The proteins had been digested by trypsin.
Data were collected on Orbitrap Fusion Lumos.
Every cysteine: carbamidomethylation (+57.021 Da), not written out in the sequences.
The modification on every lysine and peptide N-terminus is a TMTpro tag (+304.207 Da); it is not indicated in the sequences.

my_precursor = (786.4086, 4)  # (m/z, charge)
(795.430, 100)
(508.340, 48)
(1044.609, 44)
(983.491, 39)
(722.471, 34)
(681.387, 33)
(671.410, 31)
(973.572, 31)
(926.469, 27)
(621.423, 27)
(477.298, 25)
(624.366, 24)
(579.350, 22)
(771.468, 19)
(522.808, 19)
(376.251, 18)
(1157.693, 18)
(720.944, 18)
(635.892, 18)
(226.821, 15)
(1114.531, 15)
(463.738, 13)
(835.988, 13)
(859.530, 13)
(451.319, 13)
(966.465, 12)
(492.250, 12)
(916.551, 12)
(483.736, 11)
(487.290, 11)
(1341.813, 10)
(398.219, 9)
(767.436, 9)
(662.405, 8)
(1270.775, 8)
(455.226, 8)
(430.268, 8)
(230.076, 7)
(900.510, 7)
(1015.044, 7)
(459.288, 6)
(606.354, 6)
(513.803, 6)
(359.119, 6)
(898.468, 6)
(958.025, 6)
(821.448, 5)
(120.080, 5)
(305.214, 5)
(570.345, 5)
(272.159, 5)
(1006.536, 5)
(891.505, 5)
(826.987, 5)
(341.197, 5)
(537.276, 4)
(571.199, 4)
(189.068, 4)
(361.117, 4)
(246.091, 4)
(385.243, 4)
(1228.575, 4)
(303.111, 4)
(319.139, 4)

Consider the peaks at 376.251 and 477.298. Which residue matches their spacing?
Observed 101.047, residue mass 101.048, matched to threonine (T).

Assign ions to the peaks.
451.319 [y1 +K]; 508.340 [y2 +G]; 621.423 [y3 +L]; 722.471 [y4 +T]; 859.530 [y5 +H]; 430.268 [y5++]; 916.551 [y6 +G]; 973.572 [y7 +G]; 487.290 [y7++]; 1044.609 [y8 +A]; 522.808 [y8++]; 1157.693 [y9 +I]; 579.350 [y9++]; 1270.775 [y10 +L]; 635.892 [y10++]; 1341.813 [y11 +A]; 671.410 [y11++]; 720.944 [y12++ +V]; 771.468 [y13++ +T]; 835.988 [y14++ +E]; 900.510 [y15++ +E]; 958.025 [y16++ +D]; 1015.044 [y17++ +N]; 376.251 [b1 +A]; 477.298 [b2 +T]; 624.366 [b3 +F]; 681.387 [b4 +G]; 795.430 [b5 +N]; 926.469 [b6 +M]; 983.491 [b7 +G]; 1114.531 [b8 +M]; 1228.575 [b9 +N]; 513.803 [y8-H2O++]; 570.345 [y9-H2O++]; 662.405 [y11-H2O++]; 826.987 [y14-H2O++]; 891.505 [y15-H2O++]; 1006.536 [y17-NH3++]; 459.288 [b2-H2O]; 606.354 [b3-H2O]; 966.465 [b7-NH3]; 767.436 [a5]; 189.068 [MG internal]; 230.076 [ND internal]; 246.091 [NM internal]; 272.159 [TVA internal]; 303.111 [GNM internal]; 319.139 [FGN internal]; 359.119 [NDE internal]; 361.117 [MND internal]; 385.243 [TVAL internal]; 120.080 [immonium F]; 305.214 [cleaved tag]

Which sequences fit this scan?
ATFGNMGMNDEETVALIAGGHTLGK
Assignment confidence: 0.99